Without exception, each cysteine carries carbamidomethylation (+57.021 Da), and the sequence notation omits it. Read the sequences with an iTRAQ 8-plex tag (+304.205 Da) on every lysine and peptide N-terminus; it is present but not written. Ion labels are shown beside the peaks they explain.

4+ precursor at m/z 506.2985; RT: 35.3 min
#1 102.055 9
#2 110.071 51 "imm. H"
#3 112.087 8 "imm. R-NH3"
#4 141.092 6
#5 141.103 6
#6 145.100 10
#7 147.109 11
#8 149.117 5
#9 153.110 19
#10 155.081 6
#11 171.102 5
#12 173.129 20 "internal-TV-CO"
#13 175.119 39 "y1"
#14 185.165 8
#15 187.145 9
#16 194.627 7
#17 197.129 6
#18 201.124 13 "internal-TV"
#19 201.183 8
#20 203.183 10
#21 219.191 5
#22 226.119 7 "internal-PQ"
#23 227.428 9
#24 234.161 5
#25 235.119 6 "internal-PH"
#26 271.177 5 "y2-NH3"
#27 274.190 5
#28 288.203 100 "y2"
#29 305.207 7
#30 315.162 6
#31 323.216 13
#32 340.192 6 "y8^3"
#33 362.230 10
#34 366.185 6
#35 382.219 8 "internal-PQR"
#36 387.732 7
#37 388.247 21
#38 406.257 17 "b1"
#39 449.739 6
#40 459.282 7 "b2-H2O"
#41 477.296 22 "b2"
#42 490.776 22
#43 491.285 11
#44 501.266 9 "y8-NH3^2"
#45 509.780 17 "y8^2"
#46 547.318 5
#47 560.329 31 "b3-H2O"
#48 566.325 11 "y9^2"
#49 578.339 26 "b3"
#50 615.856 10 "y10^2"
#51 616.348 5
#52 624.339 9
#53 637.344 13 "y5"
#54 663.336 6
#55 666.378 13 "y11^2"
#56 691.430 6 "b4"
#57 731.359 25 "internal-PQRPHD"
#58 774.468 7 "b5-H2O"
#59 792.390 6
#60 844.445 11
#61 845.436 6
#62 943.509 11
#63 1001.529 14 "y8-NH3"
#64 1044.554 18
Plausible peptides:
1. TATITVLPQRPHDLR (99%)
Formula: C82[13C]7H152N27[15N]O25; Monoisotopic mass: 2021.1689 Da; Precursor error: -2.0 ppm; Bonds covered: 10 of 14; Neutral mass: 2021.165 Da; Order taken from the database: P8-R10, P11-D13

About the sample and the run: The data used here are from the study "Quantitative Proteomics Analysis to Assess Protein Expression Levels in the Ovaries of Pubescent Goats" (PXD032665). Sample from Capra hircus. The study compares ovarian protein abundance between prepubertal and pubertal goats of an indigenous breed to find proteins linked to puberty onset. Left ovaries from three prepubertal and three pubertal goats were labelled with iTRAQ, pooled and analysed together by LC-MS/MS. Sample details: strain: Anhui white goat; material: ovary; itraq mix: prepubertal and pubertal ovaries. Proteins were proteolysed with trypsin. Measurements were performed with Q Exactive HF as the instrument.